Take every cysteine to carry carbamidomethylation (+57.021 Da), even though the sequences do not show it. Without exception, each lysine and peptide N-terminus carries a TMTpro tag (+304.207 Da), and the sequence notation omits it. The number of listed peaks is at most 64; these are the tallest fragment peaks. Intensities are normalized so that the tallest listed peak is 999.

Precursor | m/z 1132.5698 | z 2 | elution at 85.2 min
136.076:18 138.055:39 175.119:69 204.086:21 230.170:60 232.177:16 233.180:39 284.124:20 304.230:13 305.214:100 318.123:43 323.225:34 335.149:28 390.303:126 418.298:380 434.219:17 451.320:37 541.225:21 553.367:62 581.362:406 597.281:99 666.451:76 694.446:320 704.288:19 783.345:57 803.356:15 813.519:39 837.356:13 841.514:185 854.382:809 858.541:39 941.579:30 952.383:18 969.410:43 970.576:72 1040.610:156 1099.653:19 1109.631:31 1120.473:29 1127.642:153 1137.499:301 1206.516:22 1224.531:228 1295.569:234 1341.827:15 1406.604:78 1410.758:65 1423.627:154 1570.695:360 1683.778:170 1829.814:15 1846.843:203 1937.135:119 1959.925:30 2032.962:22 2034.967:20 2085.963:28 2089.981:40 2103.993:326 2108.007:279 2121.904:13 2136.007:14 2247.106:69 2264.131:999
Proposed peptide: LYIFQASPADAGEYVCR [confident]
Mods: only the fixed ones; Bond coverage: 14 of 16; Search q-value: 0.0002
Assignments:
136.076 18 imm. Y
138.055 39 n/a
175.119 69 y_1
204.086 21 n/a
230.170 60 n/a
232.177 16 n/a
233.180 39 n/a
284.124 20 PAD internal
304.230 13 n/a
305.214 100 cleaved tag
318.123 43 y_2-NH3
323.225 34 n/a
335.149 28 y_2
390.303 126 a_1
418.298 380 b_1
434.219 17 y_3
451.320 37 n/a
541.225 21 PADAGE internal
553.367 62 a_2
581.362 406 b_2
597.281 99 y_4
666.451 76 a_3
694.446 320 b_3
704.288 19 n/a
783.345 57 y_6
803.356 15 n/a
813.519 39 a_4
837.356 13 y_7-NH3
841.514 185 b_4
854.382 809 y_7
858.541 39 n/a
941.579 30 n/a
952.383 18 y_8-NH3
969.410 43 y_8
970.576 72 n/a
1040.610 156 b_6
1099.653 19 a_7
1109.631 31 b_7-H2O
1120.473 29 y_10-NH3
1127.642 153 b_7
1137.499 301 y_10
1206.516 22 y_11-H2O
1224.531 228 y_11
1295.569 234 y_12
1341.827 15 n/a
1406.604 78 y_13-NH3
1410.758 65 b_10
1423.627 154 y_13
1570.695 360 y_14
1683.778 170 y_15
1829.814 15 y_16-NH3
1846.843 203 y_16
1937.135 119 n/a
1959.925 30 n/a
2032.962 22 n/a
2034.967 20 n/a
2085.963 28 n/a
2089.981 40 n/a
2103.993 326 n/a
2108.007 279 n/a
2121.904 13 n/a
2136.007 14 n/a
2247.106 69 n/a
2264.131 999 precursor

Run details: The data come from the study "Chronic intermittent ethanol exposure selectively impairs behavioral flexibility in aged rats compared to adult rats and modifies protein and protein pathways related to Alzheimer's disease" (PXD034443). Taxon: Rattus norvegicus. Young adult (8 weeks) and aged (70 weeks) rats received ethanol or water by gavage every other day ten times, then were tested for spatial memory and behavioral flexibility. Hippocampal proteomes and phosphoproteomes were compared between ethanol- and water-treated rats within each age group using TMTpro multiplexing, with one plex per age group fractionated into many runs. Peptides were produced with trypsin as the protease. Which instrument? Q Exactive HF.